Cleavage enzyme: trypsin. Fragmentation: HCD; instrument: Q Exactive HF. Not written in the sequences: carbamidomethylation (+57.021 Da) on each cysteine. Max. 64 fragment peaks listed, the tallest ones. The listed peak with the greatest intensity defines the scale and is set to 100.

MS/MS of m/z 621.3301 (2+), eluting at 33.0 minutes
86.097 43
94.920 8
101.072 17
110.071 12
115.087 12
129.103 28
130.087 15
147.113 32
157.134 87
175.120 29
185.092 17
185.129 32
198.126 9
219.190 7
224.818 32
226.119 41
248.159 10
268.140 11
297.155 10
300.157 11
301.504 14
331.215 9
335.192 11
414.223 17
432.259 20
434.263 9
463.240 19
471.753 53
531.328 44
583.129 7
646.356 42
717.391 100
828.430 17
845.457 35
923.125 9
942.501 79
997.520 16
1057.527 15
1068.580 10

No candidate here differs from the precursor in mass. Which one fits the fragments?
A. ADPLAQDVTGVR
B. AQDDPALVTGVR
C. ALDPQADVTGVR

ALDPQADVTGVR, labeled C. Series b and y, matched ions: 6 for A, 4 for B and 12 for C.

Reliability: secure
Marked peaks: Imm-L/I = 86.097 | Imm-Q = 101.072 | a2 = 157.134 | y1 = 175.120 | b2 = 185.129 | internal PQ-CO = 198.126 | internal PQ = 226.119 | internal PQA = 297.155 | b3 = 300.157 | y3 = 331.215 | y8-H2O(2+) = 414.223 | y4 = 432.259 | y9-NH3(2+) = 463.240 | y9(2+) = 471.753 | y5 = 531.328 | y6 = 646.356 | y7 = 717.391 | y8-NH3 = 828.430 | y8 = 845.457 | y9 = 942.501 | y10 = 1057.527